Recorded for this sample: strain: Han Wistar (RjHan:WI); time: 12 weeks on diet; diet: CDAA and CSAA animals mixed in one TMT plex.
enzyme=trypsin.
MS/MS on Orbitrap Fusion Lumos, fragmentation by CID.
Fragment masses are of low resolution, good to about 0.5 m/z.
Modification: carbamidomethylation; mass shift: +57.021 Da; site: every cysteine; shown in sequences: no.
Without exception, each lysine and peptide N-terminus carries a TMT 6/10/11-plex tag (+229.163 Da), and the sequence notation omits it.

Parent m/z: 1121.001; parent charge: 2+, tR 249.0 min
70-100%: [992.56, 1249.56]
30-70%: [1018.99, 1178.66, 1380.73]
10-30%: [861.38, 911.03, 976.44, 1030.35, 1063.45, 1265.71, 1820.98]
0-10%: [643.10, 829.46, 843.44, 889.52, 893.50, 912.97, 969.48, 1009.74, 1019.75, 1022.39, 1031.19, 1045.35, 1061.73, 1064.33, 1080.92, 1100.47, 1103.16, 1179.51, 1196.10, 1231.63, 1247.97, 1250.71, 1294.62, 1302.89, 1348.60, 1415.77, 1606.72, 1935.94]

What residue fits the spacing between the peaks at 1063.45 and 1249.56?
The match is tryptophan (W): gap 186.11, residue mass 186.08.

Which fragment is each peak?
- y7-H2O, 843.44
- y7, 861.38
- b6, 893.50
- y8, 976.44
- b7, 992.56
- y9-H2O, 1045.35
- y9, 1063.45
- y9 M+1, 1064.33
- b8, 1178.66
- b8 M+1, 1179.51
- y10-H2O, 1231.63
- y10, 1249.56
- y10 M+1, 1250.71
- b9, 1265.71
- y11, 1348.60
- b10, 1380.73
- b12, 1606.72
- b14, 1820.98
- b15, 1935.94

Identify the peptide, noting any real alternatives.
GAFCDLVWSDPEDVDTW
P(correct): 99%

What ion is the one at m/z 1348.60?
m/z 1348.60 represents y11, namely the last 11 residues (VWSDPEDVDTW), charge 1+.